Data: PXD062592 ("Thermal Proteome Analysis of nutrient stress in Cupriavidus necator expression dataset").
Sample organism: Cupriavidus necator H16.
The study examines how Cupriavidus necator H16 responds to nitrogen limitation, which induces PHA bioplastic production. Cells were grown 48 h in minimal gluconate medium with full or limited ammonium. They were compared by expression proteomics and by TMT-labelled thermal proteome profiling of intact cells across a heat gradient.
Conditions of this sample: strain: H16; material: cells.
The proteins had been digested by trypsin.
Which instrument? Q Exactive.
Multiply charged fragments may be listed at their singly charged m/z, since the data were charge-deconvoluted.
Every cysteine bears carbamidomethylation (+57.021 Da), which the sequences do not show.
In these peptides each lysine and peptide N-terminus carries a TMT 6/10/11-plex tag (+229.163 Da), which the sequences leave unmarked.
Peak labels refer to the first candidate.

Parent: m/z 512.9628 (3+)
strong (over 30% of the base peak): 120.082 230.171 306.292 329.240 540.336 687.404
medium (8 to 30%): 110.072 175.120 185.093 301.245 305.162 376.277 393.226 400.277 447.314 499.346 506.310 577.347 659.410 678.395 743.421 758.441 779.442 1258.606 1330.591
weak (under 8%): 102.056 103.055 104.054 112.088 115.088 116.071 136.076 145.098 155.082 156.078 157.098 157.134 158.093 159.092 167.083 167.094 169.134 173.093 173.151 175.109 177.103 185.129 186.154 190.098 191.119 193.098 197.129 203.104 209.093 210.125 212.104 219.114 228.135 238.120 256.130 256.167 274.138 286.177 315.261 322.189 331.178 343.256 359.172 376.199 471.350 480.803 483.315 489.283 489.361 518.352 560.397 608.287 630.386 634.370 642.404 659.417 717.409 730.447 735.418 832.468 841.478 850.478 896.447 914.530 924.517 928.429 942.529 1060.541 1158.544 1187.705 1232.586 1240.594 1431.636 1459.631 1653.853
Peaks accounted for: 175.120: y1 +R, 322.189: y2 +F, 393.226: y3 +A, 506.310: y4 +L, 577.347: y5 +A, 678.395: y6 +T, 779.442: y7 +T, 850.478: y8 +A, 329.240: b1 +V, 483.315: b3 +PG, 540.336: b4 +G, 687.404: b5 +F, 758.441: b6 +A, 158.093: y1-NH3, 305.162: y2-NH3, 376.199: y3-NH3, 489.283: y4-NH3, 832.468: y8-H2O, 841.478: b7-H2O, 942.529: b8-H2O, 301.245: a1, 659.410: a5, 730.447: a6, 145.098: AT-CO internal, 155.082: PG internal, 157.134: AL-CO internal, 173.093: AT internal, 175.109: TT-CO internal, 185.093: TT-H2O internal, 185.129: AL internal, 191.119: FA-CO internal, 203.104: TT internal, 212.104: PGG internal, 219.114: FA internal, 256.130: ATT-H2O internal, 256.167: ALA internal, 274.138: ATT internal, 286.177: TAL internal, 359.172: PGGF internal, 112.088: imm. R-NH3, 120.082: imm. F, 230.171: cleaved tag
Match: VPGGFATTALAFR (0.99)
Chemical formula: C69[13C]4H114N17[15N]O18; Share of listed intensity explained: 67%; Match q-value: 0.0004; From protein: Phosphoenolpyruvate synthase (ppsA, Q0KA33); Residues whose order the peaks leave open: P2-G3